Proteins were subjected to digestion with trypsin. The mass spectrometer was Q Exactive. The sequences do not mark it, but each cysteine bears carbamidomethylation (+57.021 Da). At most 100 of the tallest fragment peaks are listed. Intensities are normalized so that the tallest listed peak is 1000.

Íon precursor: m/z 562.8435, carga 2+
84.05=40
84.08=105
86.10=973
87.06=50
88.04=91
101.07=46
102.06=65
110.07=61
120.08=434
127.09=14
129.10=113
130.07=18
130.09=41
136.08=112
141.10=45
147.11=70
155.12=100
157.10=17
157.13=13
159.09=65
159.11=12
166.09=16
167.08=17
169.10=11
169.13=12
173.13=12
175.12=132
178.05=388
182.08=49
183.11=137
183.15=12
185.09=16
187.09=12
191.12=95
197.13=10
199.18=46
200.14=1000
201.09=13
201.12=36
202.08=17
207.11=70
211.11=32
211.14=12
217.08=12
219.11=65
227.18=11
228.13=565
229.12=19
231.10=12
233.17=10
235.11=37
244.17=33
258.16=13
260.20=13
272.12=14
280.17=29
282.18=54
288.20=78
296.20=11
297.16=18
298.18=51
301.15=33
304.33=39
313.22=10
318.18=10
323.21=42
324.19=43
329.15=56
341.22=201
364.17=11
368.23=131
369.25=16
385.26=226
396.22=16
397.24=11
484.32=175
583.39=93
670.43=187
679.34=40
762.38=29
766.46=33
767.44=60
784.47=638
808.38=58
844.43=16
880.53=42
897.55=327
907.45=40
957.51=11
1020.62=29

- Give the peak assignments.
  200.14 is a2; 86.10 is immonium L/I; 784.47 is y7; 228.13 is b2; 897.55 is y8; 385.26 is y3; 341.22 is b3; 670.43 is y6; 484.32 is y4; 175.12 is y1; 368.23 is y3-NH3; 583.39 is y5; 288.20 is y2; 767.44 is y7-NH3; 87.06 is a1; 199.18 is int. LI-CO; 324.19 is b3-NH3; 323.21 is b3-H2O; 880.53 is y8-NH3; 301.15 is int. NSV; 766.46 is y7-H2O; 211.11 is b2-NH3; 202.08 is int. NS; 183.15 is int. PL-CO; 211.14 is int. PL; 169.13 is int. VP-CO; 227.18 is int. LI; 296.20 is int. VVP; 313.22 is a3; 197.13 is int. VP

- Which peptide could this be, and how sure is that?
  NLINSVVPLR, near certain

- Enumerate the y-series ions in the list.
  y1, y2, y3, y4, y5, y6, y7 and y8.